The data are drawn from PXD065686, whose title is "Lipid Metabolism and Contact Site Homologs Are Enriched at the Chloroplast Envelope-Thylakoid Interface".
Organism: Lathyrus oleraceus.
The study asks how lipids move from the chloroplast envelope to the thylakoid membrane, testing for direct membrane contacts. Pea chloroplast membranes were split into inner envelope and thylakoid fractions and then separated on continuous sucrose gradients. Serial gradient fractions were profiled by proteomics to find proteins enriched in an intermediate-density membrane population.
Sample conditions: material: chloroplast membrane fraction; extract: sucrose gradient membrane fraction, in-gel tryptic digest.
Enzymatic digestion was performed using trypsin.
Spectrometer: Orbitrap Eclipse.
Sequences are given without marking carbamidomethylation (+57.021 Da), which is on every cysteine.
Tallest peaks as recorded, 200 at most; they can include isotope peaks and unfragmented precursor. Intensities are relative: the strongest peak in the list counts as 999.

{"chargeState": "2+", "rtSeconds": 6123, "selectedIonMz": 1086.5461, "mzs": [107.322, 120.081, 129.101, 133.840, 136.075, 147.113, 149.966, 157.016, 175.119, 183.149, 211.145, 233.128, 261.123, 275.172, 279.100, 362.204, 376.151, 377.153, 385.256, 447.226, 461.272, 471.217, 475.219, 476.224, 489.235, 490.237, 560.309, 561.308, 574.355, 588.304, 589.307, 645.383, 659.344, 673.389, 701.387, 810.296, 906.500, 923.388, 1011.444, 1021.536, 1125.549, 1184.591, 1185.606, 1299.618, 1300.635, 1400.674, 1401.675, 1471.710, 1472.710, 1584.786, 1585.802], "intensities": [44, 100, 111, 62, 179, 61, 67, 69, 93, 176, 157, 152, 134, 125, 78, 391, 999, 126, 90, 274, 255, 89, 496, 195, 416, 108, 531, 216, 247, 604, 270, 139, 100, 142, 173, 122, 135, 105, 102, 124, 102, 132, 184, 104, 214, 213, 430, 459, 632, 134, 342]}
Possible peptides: {"LPYDVIATDYDNFALVSGAK": "99%"}
Chemical formula: C100H150N22O32
Monoisotopic mass: 2171.0787 Da
Precursor mass error: -0.5 ppm
Share of listed intensity explained: 78%
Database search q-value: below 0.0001
From protein: Lipocalin/cytosolic fatty-acid binding domain-containing protein (KIW84_020379, A0A9D4YAG4)
Location: 214-233
Organism: Pisum sativum
Precursor neutral mass: 2171.078 Da
Ions assigned:
PYD internal	376.151
y14 isotope	1472.710
b5	588.304
a5	560.309
PYDV internal	475.219
y14	1471.710
b4	489.235
y4	362.204
b5 isotope	589.307
y5	461.272
y6	574.355
a5 isotope	561.308
y13	1400.674
PYDV internal isotope	476.224
Imm-Y	136.075
a2	183.149
b6	701.387
b2	211.145
PY-CO internal	233.128
a6	673.389
y9	906.500
PY internal	261.123
y15	1584.786
y11	1184.591
PYD internal isotope	377.153
y3	275.172
y10	1021.536
y1-H2O	129.101
b4 isotope	490.237
y12	1299.618
Imm-F	120.081
PYDVIA internal	659.344
b4-H2O	471.217
YD internal	279.100
y1	147.113